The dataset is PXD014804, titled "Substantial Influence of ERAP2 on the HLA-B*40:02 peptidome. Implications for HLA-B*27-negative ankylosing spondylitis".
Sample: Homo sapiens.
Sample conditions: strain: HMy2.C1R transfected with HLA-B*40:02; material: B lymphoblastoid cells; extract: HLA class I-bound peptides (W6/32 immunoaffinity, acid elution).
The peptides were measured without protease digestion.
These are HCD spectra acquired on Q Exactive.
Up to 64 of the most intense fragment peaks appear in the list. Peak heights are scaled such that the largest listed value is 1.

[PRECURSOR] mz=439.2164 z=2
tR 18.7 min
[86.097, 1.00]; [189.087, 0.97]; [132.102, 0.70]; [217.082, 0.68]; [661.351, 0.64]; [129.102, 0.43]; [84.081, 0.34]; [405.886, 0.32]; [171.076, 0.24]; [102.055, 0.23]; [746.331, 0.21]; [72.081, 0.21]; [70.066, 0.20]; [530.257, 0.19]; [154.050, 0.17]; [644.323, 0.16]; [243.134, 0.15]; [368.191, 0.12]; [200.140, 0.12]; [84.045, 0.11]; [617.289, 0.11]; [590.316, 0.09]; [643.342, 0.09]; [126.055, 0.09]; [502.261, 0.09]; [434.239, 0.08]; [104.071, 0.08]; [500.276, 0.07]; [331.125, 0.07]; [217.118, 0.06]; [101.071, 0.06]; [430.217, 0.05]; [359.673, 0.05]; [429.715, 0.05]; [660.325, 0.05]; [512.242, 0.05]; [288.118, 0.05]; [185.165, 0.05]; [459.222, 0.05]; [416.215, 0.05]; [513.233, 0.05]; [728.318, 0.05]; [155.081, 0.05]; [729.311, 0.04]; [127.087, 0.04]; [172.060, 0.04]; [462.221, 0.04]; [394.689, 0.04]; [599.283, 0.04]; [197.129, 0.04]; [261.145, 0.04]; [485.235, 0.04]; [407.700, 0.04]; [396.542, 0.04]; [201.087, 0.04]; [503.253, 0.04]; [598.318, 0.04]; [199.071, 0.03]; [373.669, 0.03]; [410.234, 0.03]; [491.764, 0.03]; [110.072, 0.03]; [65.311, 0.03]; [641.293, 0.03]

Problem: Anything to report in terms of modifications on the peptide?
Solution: The answer is no.

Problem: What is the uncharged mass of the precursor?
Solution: 876.418 Da, i.e. (m/z − 1.00728) × 2.

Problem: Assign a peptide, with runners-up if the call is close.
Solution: SEAKSNEL - near certain, 99%

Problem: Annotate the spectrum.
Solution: [(84.045, "Imm-E-H2O"), (84.081, "Imm-K-NH3"), (86.097, "Imm-L/I"), (102.055, "Imm-E"), (132.102, "y1"), (189.087, "a2"), (199.071, "b2-H2O"), (200.140, "internal AK"), (201.087, "internal EA"), (217.082, "b2"), (243.134, "y2-H2O"), (261.145, "y2"), (288.118, "b3"), (331.125, "internal SNE"), (373.669, "b7++"), (416.215, "b4"), (459.222, "internal KSNE"), (462.221, "y4"), (485.235, "b5-H2O"), (590.316, "y5"), (599.283, "b6-H2O"), (617.289, "b6"), (643.342, "y6-H2O"), (644.323, "y6-NH3"), (661.351, "y6"), (728.318, "b7-H2O"), (729.311, "b7-NH3"), (746.331, "b7")]

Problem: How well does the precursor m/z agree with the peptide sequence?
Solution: The expected m/z is 439.2167, making the error -0.7 ppm.

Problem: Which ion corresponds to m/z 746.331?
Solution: m/z 746.331: b7, the first 7 residues (SEAKSNE), charge 1+.

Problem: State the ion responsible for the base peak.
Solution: The peak at m/z 86.097 comes from Imm-L/I, that is, the immonium ion of leucine or isoleucine.

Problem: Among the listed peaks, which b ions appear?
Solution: b2, b3, b4, b6 and b7.